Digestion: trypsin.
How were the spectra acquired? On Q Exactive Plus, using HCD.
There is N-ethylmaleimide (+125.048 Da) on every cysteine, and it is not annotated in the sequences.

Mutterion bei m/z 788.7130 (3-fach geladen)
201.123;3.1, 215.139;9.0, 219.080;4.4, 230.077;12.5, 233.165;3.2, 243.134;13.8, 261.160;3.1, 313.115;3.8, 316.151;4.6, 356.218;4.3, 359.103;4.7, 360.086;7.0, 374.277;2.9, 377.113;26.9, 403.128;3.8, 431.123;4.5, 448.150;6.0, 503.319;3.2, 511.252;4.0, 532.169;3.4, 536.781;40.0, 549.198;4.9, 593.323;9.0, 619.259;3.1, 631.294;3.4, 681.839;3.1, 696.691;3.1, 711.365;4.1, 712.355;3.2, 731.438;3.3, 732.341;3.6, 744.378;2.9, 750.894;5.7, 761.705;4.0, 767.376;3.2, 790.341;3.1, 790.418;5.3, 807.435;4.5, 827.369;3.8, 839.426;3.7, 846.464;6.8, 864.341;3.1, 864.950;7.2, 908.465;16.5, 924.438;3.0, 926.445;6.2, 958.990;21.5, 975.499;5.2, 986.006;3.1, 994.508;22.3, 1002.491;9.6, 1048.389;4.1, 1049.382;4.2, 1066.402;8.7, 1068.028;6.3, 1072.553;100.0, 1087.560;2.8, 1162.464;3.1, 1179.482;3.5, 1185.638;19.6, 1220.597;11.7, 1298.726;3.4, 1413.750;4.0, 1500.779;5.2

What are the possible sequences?
DNM(+15.99)ATSDLSDILPEDVEEKVK
Conf.: 0.99
Could also be: none close

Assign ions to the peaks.
201.123 int. LS, 219.080 int. M(+15.99)A, 230.077 b2, 313.115 b3-CH4SO, 316.151 int. SDL, 359.103 b3-H2O, 360.086 b3-NH3, 374.277 y3, 377.113 b3, 431.123 b4-NH3, 448.150 b4, 503.319 y4, 532.169 b5-NH3, 536.781 y9 2+, 549.198 b5, 593.323 y10 2+, 712.355 y19 3+, 731.438 y6, 750.894 y13 2+, 767.376 precursor-CH4SO 3+, 807.435 y14 2+, 846.464 y7, 864.341 b8, 864.950 y15 2+, 908.465 y16 2+, 958.990 y17 2+, 975.499 y8, 994.508 y18 2+, 1048.389 b10-H2O, 1049.382 b10-NH3, 1066.402 b10, 1068.028 y19 2+, 1072.553 y9, 1162.464 b11-NH3, 1179.482 b11, 1185.638 y10, 1298.726 y11, 1413.750 y12, 1500.779 y13